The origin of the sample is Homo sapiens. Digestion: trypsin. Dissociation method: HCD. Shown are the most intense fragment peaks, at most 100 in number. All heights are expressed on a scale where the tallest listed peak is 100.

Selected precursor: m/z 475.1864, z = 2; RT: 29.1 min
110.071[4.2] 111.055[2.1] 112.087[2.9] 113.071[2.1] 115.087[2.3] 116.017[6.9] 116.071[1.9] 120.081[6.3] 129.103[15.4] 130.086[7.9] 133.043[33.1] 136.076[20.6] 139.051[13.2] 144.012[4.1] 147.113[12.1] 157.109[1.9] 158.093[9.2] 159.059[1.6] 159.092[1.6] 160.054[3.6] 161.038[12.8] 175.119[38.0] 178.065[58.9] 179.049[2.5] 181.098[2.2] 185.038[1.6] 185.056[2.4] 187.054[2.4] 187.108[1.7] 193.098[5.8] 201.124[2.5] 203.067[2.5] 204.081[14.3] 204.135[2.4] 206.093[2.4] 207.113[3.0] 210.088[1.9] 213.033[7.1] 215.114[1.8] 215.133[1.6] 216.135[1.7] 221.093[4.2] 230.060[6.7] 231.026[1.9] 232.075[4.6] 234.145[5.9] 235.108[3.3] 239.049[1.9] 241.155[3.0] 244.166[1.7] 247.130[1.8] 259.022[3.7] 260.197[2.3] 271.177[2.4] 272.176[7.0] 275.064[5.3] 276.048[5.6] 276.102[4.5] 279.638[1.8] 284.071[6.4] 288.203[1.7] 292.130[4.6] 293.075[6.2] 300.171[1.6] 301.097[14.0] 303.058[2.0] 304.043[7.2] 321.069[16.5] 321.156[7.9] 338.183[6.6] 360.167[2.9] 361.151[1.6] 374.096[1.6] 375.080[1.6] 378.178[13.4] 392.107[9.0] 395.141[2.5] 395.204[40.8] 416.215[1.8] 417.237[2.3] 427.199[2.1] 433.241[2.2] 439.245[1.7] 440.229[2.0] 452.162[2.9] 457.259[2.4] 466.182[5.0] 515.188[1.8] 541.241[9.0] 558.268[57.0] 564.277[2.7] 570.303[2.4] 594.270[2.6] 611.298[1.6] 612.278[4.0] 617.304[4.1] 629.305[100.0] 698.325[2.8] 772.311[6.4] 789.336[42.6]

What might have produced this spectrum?
C[+57.0215]C[+57.0215]AYGYR
Probability: 99%
Next best: nothing close

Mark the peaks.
[(112.087, "immonium R-NH3"), (133.043, "a1"), (136.076, "immonium Y"), (157.109, "y1-H2O"), (158.093, "y1-NH3"), (175.119, "y1"), (193.098, "int YG-CO"), (204.081, "int C[+57.0215]A-CO"), (207.113, "int AY-CO"), (221.093, "int YG"), (232.075, "int C[+57.0215]A"), (235.108, "int AY"), (279.638, "y4++"), (292.130, "int AYG"), (293.075, "a2"), (303.058, "b2-H2O"), (321.069, "b2"), (321.156, "y2-NH3"), (338.183, "y2"), (374.096, "b3-H2O"), (378.178, "y3-NH3"), (392.107, "b3"), (395.141, "int C[+57.0215]AY"), (395.204, "y3"), (452.162, "int C[+57.0215]AYG"), (466.182, "p-H2O++"), (541.241, "y4-NH3"), (558.268, "y4"), (612.278, "y5-NH3"), (629.305, "y5"), (772.311, "y6-NH3"), (789.336, "y6")]

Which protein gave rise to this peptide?
UDP-glucuronosyltransferase 1A7 (UGT1A7, Q9HAW7), residues 506 to 512; the same sequence is also encoded elsewhere (other genes: 8).

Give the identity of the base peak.
Assignment for m/z 629.305: y5, i.e. the last 5 residues (AYGYR), charge 1+.

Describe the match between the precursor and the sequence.
Theory gives m/z 475.1864; the error is then 0.0 ppm.

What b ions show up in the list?
b2 and b3.